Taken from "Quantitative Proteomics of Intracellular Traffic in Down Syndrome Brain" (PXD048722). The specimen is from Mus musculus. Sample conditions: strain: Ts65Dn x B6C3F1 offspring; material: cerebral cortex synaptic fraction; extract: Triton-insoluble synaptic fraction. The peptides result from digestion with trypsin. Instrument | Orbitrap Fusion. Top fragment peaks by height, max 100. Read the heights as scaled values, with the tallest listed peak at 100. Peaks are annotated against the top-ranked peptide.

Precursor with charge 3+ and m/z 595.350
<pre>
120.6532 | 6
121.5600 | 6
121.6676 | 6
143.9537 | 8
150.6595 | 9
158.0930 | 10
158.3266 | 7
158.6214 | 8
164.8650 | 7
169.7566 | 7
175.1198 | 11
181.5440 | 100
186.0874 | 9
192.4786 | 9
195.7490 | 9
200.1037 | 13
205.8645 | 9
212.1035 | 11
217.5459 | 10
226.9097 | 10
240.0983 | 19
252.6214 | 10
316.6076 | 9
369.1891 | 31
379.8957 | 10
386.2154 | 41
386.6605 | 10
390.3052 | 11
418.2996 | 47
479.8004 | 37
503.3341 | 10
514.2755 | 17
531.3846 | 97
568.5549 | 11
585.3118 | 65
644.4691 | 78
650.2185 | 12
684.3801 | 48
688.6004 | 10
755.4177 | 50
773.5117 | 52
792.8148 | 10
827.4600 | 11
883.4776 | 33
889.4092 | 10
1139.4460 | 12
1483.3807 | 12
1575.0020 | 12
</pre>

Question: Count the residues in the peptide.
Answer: 14 residues.

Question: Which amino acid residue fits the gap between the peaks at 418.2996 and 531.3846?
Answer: Taking the difference yields 113.0850, in agreement with leucine or isoleucine (L/I), residue mass 113.0841.

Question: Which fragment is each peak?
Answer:
158.0930,y1-NH3
175.1198,y1
186.0874,int(QG)
200.1037,int(AQ)
212.1035,int(PN)
369.1891,y3-NH3
386.2154,y3
390.3052,a1
418.2996,b1
514.2755,y4
531.3846,b2
585.3118,y5
644.4691,b3
684.3801,y6
755.4177,y7
773.5117,b4
883.4776,y9

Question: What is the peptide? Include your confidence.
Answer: (+304.21)-LLLEQGAAVAQPNR
Probability: 99%

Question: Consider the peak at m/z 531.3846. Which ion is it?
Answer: The peak at m/z 531.3846 is the ion b2, which here means the first 2 residues (LL), charge 1+.

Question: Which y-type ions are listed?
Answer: y1, y3, y4, y5, y6, y7 and y9.

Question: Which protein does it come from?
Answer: Protein TANC2 (Tanc2, A2A690), residues 1052 to 1065.

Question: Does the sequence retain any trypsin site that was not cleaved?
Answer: No missed sites.